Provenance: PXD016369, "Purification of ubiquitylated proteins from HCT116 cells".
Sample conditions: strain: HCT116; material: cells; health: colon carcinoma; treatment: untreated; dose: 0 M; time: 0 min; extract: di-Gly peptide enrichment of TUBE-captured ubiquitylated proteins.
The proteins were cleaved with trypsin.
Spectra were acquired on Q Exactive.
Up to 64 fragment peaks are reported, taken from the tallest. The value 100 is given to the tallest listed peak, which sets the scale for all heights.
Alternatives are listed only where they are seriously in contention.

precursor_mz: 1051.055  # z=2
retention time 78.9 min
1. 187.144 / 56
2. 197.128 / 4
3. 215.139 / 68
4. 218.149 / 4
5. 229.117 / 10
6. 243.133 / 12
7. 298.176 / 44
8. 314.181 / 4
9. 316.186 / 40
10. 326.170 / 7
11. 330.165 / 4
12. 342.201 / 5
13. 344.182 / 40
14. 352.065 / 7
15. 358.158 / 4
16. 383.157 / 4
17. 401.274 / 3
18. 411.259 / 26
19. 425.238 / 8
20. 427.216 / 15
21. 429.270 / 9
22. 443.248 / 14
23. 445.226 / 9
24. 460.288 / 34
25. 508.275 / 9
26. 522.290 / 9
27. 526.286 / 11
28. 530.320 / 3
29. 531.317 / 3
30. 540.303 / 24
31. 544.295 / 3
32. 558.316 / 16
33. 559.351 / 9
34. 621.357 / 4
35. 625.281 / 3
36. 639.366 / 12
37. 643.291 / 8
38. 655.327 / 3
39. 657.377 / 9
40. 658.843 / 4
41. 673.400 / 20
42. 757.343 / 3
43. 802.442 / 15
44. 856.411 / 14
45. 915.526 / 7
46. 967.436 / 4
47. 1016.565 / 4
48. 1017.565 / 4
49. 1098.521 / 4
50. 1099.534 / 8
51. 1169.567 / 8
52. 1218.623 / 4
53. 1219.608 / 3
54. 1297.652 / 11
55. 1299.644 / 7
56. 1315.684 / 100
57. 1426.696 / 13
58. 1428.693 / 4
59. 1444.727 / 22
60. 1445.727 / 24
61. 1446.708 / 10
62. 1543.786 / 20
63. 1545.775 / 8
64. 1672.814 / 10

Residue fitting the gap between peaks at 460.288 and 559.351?
A difference of 99.063 is observed; it matches valine (V), residue mass 99.068.

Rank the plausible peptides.
TITLEVEPSDTIENVK[+114.0429]AK
Match probability: 0.99

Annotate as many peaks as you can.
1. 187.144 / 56 a2
2. 197.128 / 4 b2-H2O
3. 215.139 / 68 b2
4. 218.149 / 4 y2
5. 229.117 / 10 int. EV
6. 243.133 / 12 int. LE
7. 298.176 / 44 b3-H2O
8. 314.181 / 4 int. K[+114.0429]A
9. 316.186 / 40 b3
10. 326.170 / 7 int. VEP
11. 330.165 / 4 int. DTI
12. 342.201 / 5 int. LEV
13. 344.182 / 40 int. TLE
14. 352.065 / 7 n/a
15. 358.158 / 4 int. EVE
16. 383.157 / 4 n/a
17. 401.274 / 3 a4
18. 411.259 / 26 b4-H2O
19. 425.238 / 8 n/a
20. 427.216 / 15 n/a
21. 429.270 / 9 b4
22. 443.248 / 14 int. TLEV
23. 445.226 / 9 n/a
24. 460.288 / 34 y3
25. 508.275 / 9 n/a
26. 522.290 / 9 n/a
27. 526.286 / 11 n/a
28. 530.320 / 3 a5
29. 531.317 / 3 n/a
30. 540.303 / 24 b5-H2O
31. 544.295 / 3 n/a
32. 558.316 / 16 b5
33. 559.351 / 9 y4
34. 621.357 / 4 n/a
35. 625.281 / 3 n/a
36. 639.366 / 12 b6-H2O
37. 643.291 / 8 int. PSDTIE
38. 655.327 / 3 n/a
39. 657.377 / 9 b6
40. 658.843 / 4 n/a
41. 673.400 / 20 y5
42. 757.343 / 3 n/a
43. 802.442 / 15 y6
44. 856.411 / 14 n/a
45. 915.526 / 7 y7
46. 967.436 / 4 n/a
47. 1016.565 / 4 y8
48. 1017.565 / 4 y8 M+1
49. 1098.521 / 4 n/a
50. 1099.534 / 8 n/a
51. 1169.567 / 8 n/a
52. 1218.623 / 4 y10
53. 1219.608 / 3 n/a
54. 1297.652 / 11 y11-H2O
55. 1299.644 / 7 b12
56. 1315.684 / 100 y11
57. 1426.696 / 13 y12-H2O
58. 1428.693 / 4 b13
59. 1444.727 / 22 y12
60. 1445.727 / 24 y12 M+1
61. 1446.708 / 10 n/a
62. 1543.786 / 20 y13
63. 1545.775 / 8 n/a
64. 1672.814 / 10 y14